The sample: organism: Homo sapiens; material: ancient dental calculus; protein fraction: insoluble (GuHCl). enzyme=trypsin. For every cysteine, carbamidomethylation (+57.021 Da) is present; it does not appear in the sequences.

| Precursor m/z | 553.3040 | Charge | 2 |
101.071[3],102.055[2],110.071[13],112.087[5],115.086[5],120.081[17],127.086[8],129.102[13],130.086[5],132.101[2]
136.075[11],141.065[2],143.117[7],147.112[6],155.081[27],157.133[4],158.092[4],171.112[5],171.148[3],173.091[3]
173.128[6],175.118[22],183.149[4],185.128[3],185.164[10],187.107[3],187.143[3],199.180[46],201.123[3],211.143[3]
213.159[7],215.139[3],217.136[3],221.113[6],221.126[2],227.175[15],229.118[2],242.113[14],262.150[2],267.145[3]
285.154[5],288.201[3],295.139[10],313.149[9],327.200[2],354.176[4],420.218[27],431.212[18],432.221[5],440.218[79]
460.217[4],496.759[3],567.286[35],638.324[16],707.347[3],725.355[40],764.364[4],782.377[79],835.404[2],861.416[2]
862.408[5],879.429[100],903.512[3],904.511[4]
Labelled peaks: 175.118 [y1]; 262.150 [y2]; 420.218 [y4]; 567.286 [y5]; 638.324 [y6]; 725.355 [y7]; 782.377 [y8]; 879.429 [y9]; 440.218 [y9++]; 496.759 [y10++]; 227.175 [b2]; 158.092 [y1-NH3]; 707.347 [y7-H2O]; 354.176 [y7-H2O++]; 764.364 [y8-H2O]; 861.416 [y9-H2O]; 862.408 [y9-NH3]; 431.212 [y9-H2O++]; 199.180 [a2]; 127.086 [PG-CO internal]; 155.081 [PG internal]; 183.149 [LP-CO internal]; 211.143 [LP internal]; 242.113 [PGS internal]; 313.149 [PGSA internal]; 460.217 [PGSAF internal]; 112.087 [imm(R-NH3)]; 120.081 [imm(F)]
Matches:
1) ILPGSAFGTSR: near certain
PTMs: none
Bond coverage: 9 of 10
Order not fixed by the main ion series: G8-T9